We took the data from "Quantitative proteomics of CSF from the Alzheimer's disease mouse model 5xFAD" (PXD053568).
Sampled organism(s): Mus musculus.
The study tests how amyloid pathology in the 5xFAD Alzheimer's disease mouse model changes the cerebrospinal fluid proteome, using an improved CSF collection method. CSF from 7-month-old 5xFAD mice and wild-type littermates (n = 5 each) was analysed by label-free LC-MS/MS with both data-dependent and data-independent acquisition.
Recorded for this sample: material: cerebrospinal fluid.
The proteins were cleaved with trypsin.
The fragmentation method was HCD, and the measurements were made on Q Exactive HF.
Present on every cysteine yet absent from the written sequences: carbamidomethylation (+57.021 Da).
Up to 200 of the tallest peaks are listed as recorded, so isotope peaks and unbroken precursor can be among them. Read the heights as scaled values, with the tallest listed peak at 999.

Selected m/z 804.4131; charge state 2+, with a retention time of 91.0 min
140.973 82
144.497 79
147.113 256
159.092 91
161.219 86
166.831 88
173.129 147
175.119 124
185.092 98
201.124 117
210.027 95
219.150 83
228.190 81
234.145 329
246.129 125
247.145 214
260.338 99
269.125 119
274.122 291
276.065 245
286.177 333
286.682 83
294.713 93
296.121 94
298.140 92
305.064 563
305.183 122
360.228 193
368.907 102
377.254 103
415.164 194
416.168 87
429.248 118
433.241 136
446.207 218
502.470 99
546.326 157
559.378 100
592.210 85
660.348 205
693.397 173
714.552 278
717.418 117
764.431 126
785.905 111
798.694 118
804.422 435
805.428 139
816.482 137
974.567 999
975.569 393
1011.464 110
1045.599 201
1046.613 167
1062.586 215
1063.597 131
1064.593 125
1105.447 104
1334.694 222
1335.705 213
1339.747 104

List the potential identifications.
  LCDSSAPLAFLQASK (firm)

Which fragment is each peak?
147.113 -> y(1); 234.145 -> y(2); 305.183 -> y(3); 433.241 -> y(4); 546.326 -> y(5); 693.397 -> y(6); 764.431 -> y(7); 974.567 -> y(9); 1045.599 -> y(10); 1334.694 -> y(13); 274.122 -> b(2); 246.129 -> a(2); 429.248 -> int. PLAF; 975.569 -> y(9) 13C; 1335.705 -> y(13) 13C

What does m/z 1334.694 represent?
Peak m/z 1334.694 -> y(13): the last 13 residues (DSSAPLAFLQASK), charge 1+.

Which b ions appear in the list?
b2.

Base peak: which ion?
The signal at m/z 974.567 is annotated y(9): the last 9 residues (PLAFLQASK), charge 1+.